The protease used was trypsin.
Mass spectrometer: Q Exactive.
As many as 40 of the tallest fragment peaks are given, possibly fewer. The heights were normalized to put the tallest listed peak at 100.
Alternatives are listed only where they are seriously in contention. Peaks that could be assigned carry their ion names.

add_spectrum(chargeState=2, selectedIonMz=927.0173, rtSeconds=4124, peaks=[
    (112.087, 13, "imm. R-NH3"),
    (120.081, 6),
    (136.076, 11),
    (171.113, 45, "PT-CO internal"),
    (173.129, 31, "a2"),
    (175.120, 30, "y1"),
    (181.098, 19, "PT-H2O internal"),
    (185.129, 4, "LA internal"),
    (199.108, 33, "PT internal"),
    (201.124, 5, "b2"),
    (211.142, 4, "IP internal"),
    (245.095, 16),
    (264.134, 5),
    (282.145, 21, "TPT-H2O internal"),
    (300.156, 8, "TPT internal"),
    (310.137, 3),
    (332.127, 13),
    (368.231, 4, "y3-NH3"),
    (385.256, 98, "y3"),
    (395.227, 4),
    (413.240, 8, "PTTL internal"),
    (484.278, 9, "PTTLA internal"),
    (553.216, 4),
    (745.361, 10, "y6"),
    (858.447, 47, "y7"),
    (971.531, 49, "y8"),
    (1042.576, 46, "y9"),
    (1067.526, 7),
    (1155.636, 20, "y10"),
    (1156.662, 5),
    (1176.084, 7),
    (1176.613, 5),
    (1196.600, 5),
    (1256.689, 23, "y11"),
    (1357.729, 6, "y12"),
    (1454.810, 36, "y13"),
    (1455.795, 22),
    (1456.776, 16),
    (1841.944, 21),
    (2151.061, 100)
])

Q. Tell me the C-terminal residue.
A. R = arginine.

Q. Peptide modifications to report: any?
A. No.

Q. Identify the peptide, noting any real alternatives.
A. SIPTPTTLAIINMDPLR (confident)

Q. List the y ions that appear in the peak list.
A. y1, y3, y6, y7, y8, y9, y10, y11, y12 and y13.

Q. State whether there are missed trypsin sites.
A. No missed sites.

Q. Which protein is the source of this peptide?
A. Flagellar motor switch protein FliM (fliM, S5ZSN7, Treponema pedis), residues 96 to 112.